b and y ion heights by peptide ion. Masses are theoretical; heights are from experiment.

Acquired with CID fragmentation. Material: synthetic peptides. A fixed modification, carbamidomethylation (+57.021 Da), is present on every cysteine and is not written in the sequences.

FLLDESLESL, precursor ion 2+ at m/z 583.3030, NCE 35
[219.134, 0.406] (y2)
[261.160, 0.124] (b2)
[348.177, 0.140] (y3)
[374.244, 0.097] (b3)
[461.261, 0.601] (y4)
[489.271, 0.247] (b4)
[548.293, 0.836] (y5)
[618.313, 1.000] (b5)
[677.335, 0.169] (y6)
[705.345, 0.247] (b6)
[792.362, 0.212] (y7)
[818.429, 0.316] (b7)
[905.446, 0.129] (y8)
[947.472, 0.818] (b8)
[1018.530, 0.021] (y9)
[1034.504, 0.425] (b9)

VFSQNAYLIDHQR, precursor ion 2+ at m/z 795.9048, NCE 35
[247.144, 0.026] (b2)
[303.178, 0.096] (y2)
[334.176, 0.022] (b3)
[391.219, 0.038] (y6^2+)
[440.236, 0.604] (y3)
[462.235, 0.041] (b4)
[508.270, 0.014] (y8^2+)
[555.263, 0.771] (y4)
[565.291, 0.041] (y9^2+)
[576.278, 0.049] (b5)
[629.320, 0.143] (y10^2+)
[647.315, 0.101] (b6)
[668.347, 0.546] (y5)
[672.836, 1.000] (y11^2+)
[746.371, 0.297] (y12^2+)
[781.432, 0.657] (y6)
[810.378, 0.065] (b7)
[923.462, 0.090] (b8)
[944.495, 0.604] (y7)
[1015.532, 0.282] (y8)
[1036.546, 0.143] (b9)
[1129.575, 0.293] (y9)
[1151.573, 0.106] (b10)
[1257.633, 0.030] (y10)
[1288.632, 0.113] (b11)
[1344.666, 0.102] (y11)
[1416.691, 0.089] (b12)

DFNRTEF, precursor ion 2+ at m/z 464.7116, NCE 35
[166.086, 0.374] (y1)
[263.103, 0.128] (b2)
[267.127, 0.002] (b4^2+)
[295.129, 0.030] (y2)
[317.651, 0.007] (b5^2+)
[333.664, 0.001] (y5^2+)
[377.146, 0.011] (b3)
[382.172, 0.200] (b6^2+)
[396.177, 0.051] (y3)
[407.198, 0.024] (y6^2+)
[533.247, 0.093] (b4)
[552.278, 0.049] (y4)
[634.294, 0.111] (b5)
[666.321, 0.425] (y5)
[763.337, 1.000] (b6)
[813.389, 0.001] (y6)

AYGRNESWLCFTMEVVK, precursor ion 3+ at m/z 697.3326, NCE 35
[235.108, 0.016] (b2)
[246.181, 0.066] (y2)
[292.129, 0.007] (b3)
[303.170, 0.014] (y5^2+)
[345.250, 0.060] (y3)
[346.162, 0.027] (b6^2+)
[427.228, 0.108] (y7^2+)
[474.292, 0.195] (y4)
[482.717, 0.228] (b8^2+)
[507.243, 0.518] (y8^2+)
[539.259, 0.590] (b9^2+)
[562.273, 0.255] (b5)
[563.785, 0.183] (y9^2+)
[605.333, 0.524] (y5)
[619.275, 0.668] (b10^2+)
[656.825, 0.147] (y10^2+)
[691.316, 0.208] (b6)
[692.809, 0.003] (b11^2+)
[700.341, 0.023] (y11^2+)
[706.380, 0.516] (y6)
[743.333, 0.315] (b12^2+)
[764.862, 0.052] (y12^2+)
[778.348, 0.125] (b7)
[808.853, 0.068] (b13^2+)
[821.884, 0.056] (y13^2+)
[853.449, 0.898] (y7)
[873.374, 0.164] (b14^2+)
[922.908, 0.224] (b15^2+)
[928.445, 0.248] (y15^2+)
[964.427, 0.388] (b8)
[972.443, 0.510] (b16^2+)
[1013.479, 1.000] (y8)
[1077.511, 0.298] (b9)
[1126.563, 0.143] (y9)
[1237.542, 0.016] (b10)
[1384.610, 0.005] (b11)

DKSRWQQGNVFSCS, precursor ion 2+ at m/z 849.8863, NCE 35
[244.129, 0.012] (b2)
[266.081, 0.060] (y2)
[331.161, 0.010] (b3)
[353.113, 0.062] (y3)
[465.233, 0.019] (b7^2+)
[487.262, 0.058] (b4)
[493.744, 0.018] (b8^2+)
[500.181, 0.142] (y4)
[599.249, 0.077] (y5)
[600.299, 0.080] (b10^2+)
[673.342, 0.192] (b5)
[673.834, 0.192] (b11^2+)
[713.292, 0.023] (y6)
[728.325, 0.031] (y12^2+)
[770.314, 0.089] (y7)
[792.373, 0.291] (y13^2+)
[797.365, 1.000] (b13^2+)
[801.400, 0.282] (b6)
[898.372, 0.074] (y8)
[929.459, 0.248] (b7)
[986.480, 0.063] (b8)
[1026.431, 0.025] (y9)
[1100.523, 0.193] (b9)
[1199.592, 0.524] (b10)
[1212.510, 0.048] (y10)
[1346.660, 0.254] (b11)
[1368.611, 0.021] (y11)
[1433.692, 0.043] (b12)
[1455.643, 0.064] (y12)

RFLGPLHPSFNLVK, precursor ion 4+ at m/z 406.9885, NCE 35
[147.113, 0.026] (y1)
[180.136, 0.003] (y3^2+)
[209.134, 0.082] (b3^2+)
[237.645, 0.236] (b4^2+)
[246.181, 0.034] (y2)
[274.498, 0.002] (b7^3+)
[286.171, 0.004] (b5^2+)
[304.177, 0.266] (b2)
[306.848, 0.005] (b8^3+)
[314.512, 0.005] (y8^3+)
[335.859, 0.011] (b9^3+)
[342.713, 0.007] (b6^2+)
[352.206, 0.004] (y9^3+)
[354.208, 0.005] (y6^2+)
[359.265, 0.039] (y3)
[384.557, 0.564] (y10^3+)
[384.882, 0.564] (b10^3+)
[403.564, 0.001] (y11^3+)
[411.243, 0.004] (b7^2+)
[417.261, 0.181] (b3)
[422.896, 0.029] (b11^3+)
[441.259, 0.029] (y12^3+)
[459.769, 0.009] (b8^2+)
[460.591, 0.015] (b12^3+)
[471.264, 0.020] (y8^2+)
[473.308, 0.018] (y4)
[474.282, 0.183] (b4)
[490.282, 0.001] (y13^3+)
[493.614, 0.013] (b13^3+)
[503.285, 0.033] (b9^2+)
[527.806, 0.134] (y9^2+)
[571.335, 0.010] (b5)
[576.332, 1.000] (y10^2+)
[576.819, 1.000] (b10^2+)
[604.843, 0.450] (y11^2+)
[620.377, 0.008] (y5)
[633.841, 0.095] (b11^2+)
[661.385, 0.001] (y12^2+)
[684.419, 0.011] (b6)
[690.383, 0.008] (b12^2+)
[707.409, 0.007] (y6)
[804.461, 0.017] (y7)

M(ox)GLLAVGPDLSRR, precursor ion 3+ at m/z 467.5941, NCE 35
[166.114, 0.003] (y2^2+)
[175.119, 0.032] (y1)
[205.064, 0.158] (b2)
[266.172, 0.038] (y4^2+)
[318.148, 0.383] (b3)
[323.685, 0.014] (y5^2+)
[331.220, 0.018] (y2)
[372.212, 0.034] (y6^2+)
[400.722, 0.364] (y7^2+)
[418.252, 0.012] (y3)
[431.232, 0.223] (b4)
[450.257, 0.544] (y8^2+)
[485.775, 0.558] (y9^2+)
[502.269, 0.050] (b5)
[531.336, 0.031] (y4)
[542.317, 1.000] (y10^2+)
[598.859, 0.214] (y11^2+)
[601.338, 0.076] (b6)
[627.370, 0.269] (y12^2+)
[646.363, 0.010] (y5)
[658.359, 0.023] (b7)
[743.416, 0.004] (y6)
[755.412, 0.003] (b8)
[800.437, 0.002] (y7)
[870.439, 0.004] (b9)
[899.506, 0.002] (y8)
[970.543, 0.002] (y9)

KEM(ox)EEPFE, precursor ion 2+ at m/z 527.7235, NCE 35
[148.060, 0.006] (y1)
[258.145, 0.009] (b2)
[295.129, 0.082] (y2)
[332.136, 0.002] (b5^2+)
[380.663, 0.050] (b6^2+)
[392.182, 0.854] (y3)
[405.180, 0.046] (b3)
[454.197, 0.158] (b7^2+)
[521.224, 0.014] (y4)
[534.223, 0.048] (b4)
[650.267, 0.031] (y5)
[663.265, 1.000] (b5)
[760.318, 0.082] (b6)
[797.302, 0.022] (y6)
[907.387, 0.720] (b7)
[926.345, 0.021] (y7)

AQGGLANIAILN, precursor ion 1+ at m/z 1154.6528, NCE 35
[427.230, 0.022] (b5)
[498.267, 0.010] (b6)
[543.350, 0.008] (y5)
[612.310, 0.046] (b7)
[657.393, 0.010] (y6)
[725.394, 0.226] (b8)
[728.430, 0.005] (y7)
[796.431, 0.233] (b9)
[841.514, 0.003] (y8)
[898.536, 0.010] (y9)
[909.515, 0.821] (b10)
[955.557, 0.047] (y10)
[1022.599, 1.000] (b11)
[1083.616, 0.015] (y11)

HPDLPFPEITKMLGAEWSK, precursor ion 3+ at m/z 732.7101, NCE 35
[232.119, 0.004] (b4^2+)
[234.145, 0.112] (y2)
[235.119, 0.169] (b2)
[275.137, 0.016] (y4^2+)
[339.166, 0.022] (y6^2+)
[350.146, 0.030] (b3)
[354.179, 0.013] (b6^2+)
[420.224, 0.217] (y3)
[461.229, 0.066] (y8^2+)
[463.230, 0.093] (b4)
[467.227, 0.025] (b8^2+)
[523.769, 0.030] (b9^2+)
[525.276, 0.090] (y9^2+)
[549.267, 0.111] (y4)
[560.283, 0.044] (b5)
[574.293, 0.087] (b10^2+)
[575.800, 0.104] (y10^2+)
[620.304, 0.204] (y5)
[632.342, 0.324] (y11^2+)
[638.340, 0.085] (b11^2+)
[677.325, 0.816] (y6)
[703.860, 0.269] (b12^2+)
[707.351, 0.276] (b6)
[745.390, 0.267] (y13^2+)
[760.403, 0.149] (b13^2+)
[790.409, 0.468] (y7)
[804.404, 0.046] (b7)
[818.924, 0.058] (y14^2+)
[824.432, 0.091] (b15^2+)
[867.450, 0.841] (y15^2+)
[888.953, 0.127] (b16^2+)
[921.450, 0.772] (y8)
[923.992, 0.514] (y16^2+)
[933.446, 0.212] (b8)
[981.506, 1.000] (y17^2+)
[981.993, 1.000] (b17^2+)
[1025.509, 0.188] (b18^2+)
[1030.032, 0.612] (y18^2+)
[1046.531, 0.176] (b9)
[1049.545, 0.148] (y9)
[1147.578, 0.142] (b10)
[1150.593, 0.159] (y10)
[1263.677, 0.025] (y11)
[1275.673, 0.017] (b11)
[1489.772, 0.021] (y13)
[1519.798, 0.002] (b13)

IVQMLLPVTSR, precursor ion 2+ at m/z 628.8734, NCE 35
[213.160, 0.020] (b2)
[262.151, 0.018] (y2)
[280.164, 0.006] (y5^2+)
[341.218, 0.131] (b3)
[363.199, 0.038] (y3)
[393.248, 0.001] (y7^2+)
[462.267, 0.017] (y4)
[472.259, 0.104] (b4)
[522.797, 0.379] (y9^2+)
[559.320, 1.000] (y5)
[572.331, 0.027] (y10^2+)
[585.343, 0.511] (b5)
[672.404, 0.674] (y6)
[698.427, 0.687] (b6)
[785.488, 0.205] (y7)
[795.480, 0.013] (b7)
[894.548, 0.039] (b8)
[916.528, 0.197] (y8)
[995.596, 0.021] (b9)
[1044.587, 0.069] (y9)
[1082.628, 0.004] (b10)
[1143.655, 0.002] (y10)

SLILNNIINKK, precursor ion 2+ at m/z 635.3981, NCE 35
[201.123, 0.154] (b2)
[275.208, 0.040] (y2)
[308.213, 0.001] (y5^2+)
[314.207, 0.251] (b3)
[365.235, 0.009] (y6^2+)
[389.251, 0.181] (y3)
[422.256, 0.045] (y7^2+)
[427.292, 0.065] (b4)
[478.798, 0.433] (y8^2+)
[502.335, 0.198] (y4)
[535.340, 1.000] (y9^2+)
[541.334, 0.031] (b5)
[591.882, 0.108] (y10^2+)
[615.419, 0.107] (y5)
[655.377, 0.037] (b6)
[729.462, 0.250] (y6)
[768.461, 0.122] (b7)
[843.505, 0.752] (y7)
[881.545, 0.041] (b8)
[956.589, 0.743] (y8)
[995.588, 0.041] (b9)
[1069.673, 0.229] (y9)
[1123.683, 0.052] (b10)

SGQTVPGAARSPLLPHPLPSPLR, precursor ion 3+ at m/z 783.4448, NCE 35
[273.119, 0.014] (b3)
[285.174, 0.001] (y5^2+)
[288.203, 0.003] (y2)
[374.167, 0.014] (b4)
[385.256, 0.007] (y3)
[390.242, 0.006] (y7^2+)
[458.772, 0.006] (y8^2+)
[463.246, 0.003] (b10^2+)
[472.288, 0.005] (y4)
[473.235, 0.022] (b5)
[507.298, 0.041] (y9^2+)
[555.289, 0.004] (b12^2+)
[563.840, 0.005] (y10^2+)
[569.341, 0.047] (y5)
[570.288, 0.019] (b6)
[611.831, 0.005] (b13^2+)
[620.382, 0.007] (y11^2+)
[627.310, 0.010] (b7)
[668.373, 0.018] (b14^2+)
[668.909, 0.018] (y12^2+)
[682.425, 0.011] (y6)
[698.347, 0.018] (b8)
[712.425, 0.011] (y13^2+)
[716.899, 0.013] (b15^2+)
[769.384, 0.011] (b9)
[779.477, 0.057] (y7)
[790.475, 0.004] (y14^2+)
[825.994, 0.015] (y15^2+)
[861.512, 0.009] (y16^2+)
[890.497, 0.049] (b18^2+)
[916.536, 0.017] (y8)
[925.485, 0.008] (b10)
[938.549, 1.000] (y18^2+)
[939.023, 1.000] (b19^2+)
[982.539, 0.004] (b20^2+)
[988.084, 0.053] (y19^2+)
[1012.517, 0.011] (b11)
[1013.589, 0.053] (y9)
[1031.066, 0.004] (b21^2+)
[1038.607, 0.073] (y20^2+)
[1087.608, 0.020] (b22^2+)
[1102.637, 0.006] (y21^2+)
[1109.570, 0.001] (b12)
[1126.673, 0.005] (y10)
[1131.147, 0.002] (y22^2+)
[1222.654, 0.007] (b13)
[1239.757, 0.001] (y11)
[1335.738, 0.069] (b14)
[1336.810, 0.045] (y12)
[1423.842, 0.002] (y13)
[1432.791, 0.001] (b15)
[1569.850, 0.004] (b16)
[1650.980, 0.001] (y15)

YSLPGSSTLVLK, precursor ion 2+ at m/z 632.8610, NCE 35
[251.103, 0.026] (b2)
[260.197, 0.013] (y2)
[359.265, 0.006] (y3)
[364.187, 0.027] (b3)
[374.234, 0.002] (y7^2+)
[451.271, 0.248] (y9^2+)
[461.239, 0.005] (b4)
[472.349, 0.003] (y4)
[507.813, 0.301] (y10^2+)
[518.261, 0.005] (b5)
[551.329, 0.002] (y11^2+)
[573.397, 0.006] (y5)
[605.293, 0.009] (b6)
[660.429, 0.018] (y6)
[692.325, 0.001] (b7)
[747.461, 0.016] (y7)
[793.373, 0.003] (b8)
[804.483, 0.038] (y8)
[901.535, 1.000] (y9)
[906.457, 0.008] (b9)
[1005.525, 0.016] (b10)
[1014.619, 0.045] (y10)
[1101.651, 0.011] (y11)
[1118.609, 0.011] (b11)